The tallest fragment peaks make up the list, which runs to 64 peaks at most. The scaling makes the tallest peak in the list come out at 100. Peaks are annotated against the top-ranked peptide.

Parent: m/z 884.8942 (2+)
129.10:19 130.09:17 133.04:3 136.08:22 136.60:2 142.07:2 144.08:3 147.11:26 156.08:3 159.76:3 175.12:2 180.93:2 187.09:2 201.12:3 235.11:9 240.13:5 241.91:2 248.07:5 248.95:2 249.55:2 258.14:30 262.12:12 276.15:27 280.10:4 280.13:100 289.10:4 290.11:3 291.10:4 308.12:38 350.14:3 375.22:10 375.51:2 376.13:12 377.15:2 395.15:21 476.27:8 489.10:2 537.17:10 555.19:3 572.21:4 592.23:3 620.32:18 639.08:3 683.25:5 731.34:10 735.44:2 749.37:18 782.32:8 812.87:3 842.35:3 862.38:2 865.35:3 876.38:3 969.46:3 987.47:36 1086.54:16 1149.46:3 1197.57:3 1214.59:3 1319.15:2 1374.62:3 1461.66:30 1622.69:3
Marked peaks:
147.11  y1 +K
276.15  y2 +E
375.22  y3 +V
476.27  y4 +T
620.32  y6 +GS
749.37  y7 +E
987.47  y9 +TH
1086.54  y10 +V
1214.59  y11 +Q
1374.62  y12 +C[+57.0215]
1461.66  y13 +S
731.34  y13^2+
812.87  y14^2+ +Y
308.12  b2 +[+57.0215]-SY
395.15  b3 +S
555.19  b4 +C[+57.0215]
683.25  b5 +Q
782.32  b6 +V
1149.46  b9 +THE
1622.69  b14
129.10  y1-H2O
130.09  y1-NH3
258.14  y2-H2O
969.46  y9-H2O
1197.57  y11-NH3
290.11  b2-H2O
377.15  b3-H2O
537.17  b4-H2O
865.35  b7-H2O
280.13  a2
876.38  parent-NH3^2+
201.12  internal-VT
248.07  internal-SC[+57.0215]
289.10  internal-C[+57.0215]Q
376.13  internal-SC[+57.0215]Q
133.04  C(cam) immonium
136.08  Y immonium
Shortlist:
* [+57.0215]-SYSC[+57.0215]QVTHEGSTVEK | probable
Share of listed intensity explained: 86%
Bond coverage: 12 of 14
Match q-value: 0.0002
Neutral mass: 1767.774 Da

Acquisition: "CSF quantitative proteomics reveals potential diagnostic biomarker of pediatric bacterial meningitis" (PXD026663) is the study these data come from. The origin of the sample is Homo sapiens. Conditions of this sample: material: cerebrospinal fluid. Proteolysis was carried out with trypsin. Acquired on Q Exactive. The peak lists were processed by MaxQuant, which moves fragments of known charge to their 1+ m/z.